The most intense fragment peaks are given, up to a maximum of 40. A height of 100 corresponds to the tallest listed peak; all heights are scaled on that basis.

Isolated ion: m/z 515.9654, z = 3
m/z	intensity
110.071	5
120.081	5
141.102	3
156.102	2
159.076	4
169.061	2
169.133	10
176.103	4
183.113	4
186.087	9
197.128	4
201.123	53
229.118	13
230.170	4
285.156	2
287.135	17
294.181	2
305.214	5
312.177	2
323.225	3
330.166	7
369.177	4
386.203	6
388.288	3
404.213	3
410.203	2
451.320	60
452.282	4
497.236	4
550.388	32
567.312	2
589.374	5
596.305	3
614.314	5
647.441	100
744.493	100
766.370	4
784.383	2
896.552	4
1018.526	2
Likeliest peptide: DLTGQVSTPPVK(tmtpro) (0.99)
Mass error: +0.6 ppm
Explained intensity: 88%
Bond coverage: 7 of 11
Protein: Microtubule-associated protein 1B (Map1b, P15205)
Protein's organism: Rattus norvegicus
Measured neutral mass: 1544.874 Da
Order not fixed by the main ion series: D1-L2, G4-V6, S7-T8
Peak assignments:
451.320	y1
550.388	y2
647.441	y3
744.493	y4
229.118	b2
330.166	b3
614.314	b6
369.177	b4-H2O
497.236	b5-H2O
596.305	b6-H2O
784.383	b8-H2O
201.123	a2
159.076	internal TG
169.133	internal PV-CO
186.087	internal GQ
197.128	internal PV
285.156	internal GQV
287.135	internal TGQ
294.181	internal PPV
386.203	internal TGQV
305.214	tag ion

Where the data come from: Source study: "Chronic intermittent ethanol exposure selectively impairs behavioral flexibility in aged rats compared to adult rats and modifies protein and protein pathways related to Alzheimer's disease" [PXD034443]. The biological source of the sample is Rattus norvegicus. The sample: material: hippocampus; time: young adult (8 weeks old at start); tmt mix: ethanol gavage and water gavage rats; fraction: 17. Protease for the digest: trypsin. Run on Q Exactive HF.